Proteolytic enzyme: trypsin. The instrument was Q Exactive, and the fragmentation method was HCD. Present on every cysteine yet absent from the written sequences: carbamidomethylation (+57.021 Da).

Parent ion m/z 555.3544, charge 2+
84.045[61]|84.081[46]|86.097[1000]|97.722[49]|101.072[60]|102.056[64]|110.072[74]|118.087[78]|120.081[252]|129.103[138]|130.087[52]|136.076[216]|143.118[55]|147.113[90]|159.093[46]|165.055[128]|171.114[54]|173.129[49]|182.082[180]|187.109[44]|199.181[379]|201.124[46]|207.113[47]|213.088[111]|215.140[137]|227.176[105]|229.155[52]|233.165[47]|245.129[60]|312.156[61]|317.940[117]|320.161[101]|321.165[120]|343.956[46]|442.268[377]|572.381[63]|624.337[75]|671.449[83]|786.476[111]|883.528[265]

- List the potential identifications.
  LLPDVIQAIK [secure]

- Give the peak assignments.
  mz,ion
86.097,immonium L/I
199.181,a2
442.268,y8 2+
883.528,y8
129.103,y1-H2O
213.088,int(PD)
786.476,y7
227.176,b2
147.113,y1
671.449,y6
624.337,int(PDVIQA)
572.381,y5
312.156,int(PDV)
84.045,immonium Q-NH3
101.072,immonium Q
130.087,y1-NH3
84.081,immonium K-NH3

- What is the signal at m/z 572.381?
  m/z: 572.381 | Ion: y5 | Description: the last 5 residues (IQAIK), charge 1+

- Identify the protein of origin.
  Uncharacterized protein (NEMVEDRAFT_v1g124011, A7SMR4), residues 102 to 111; the same sequence is also encoded elsewhere (other genes: 1).

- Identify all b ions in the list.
  b2.

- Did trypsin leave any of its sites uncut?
  None were missed.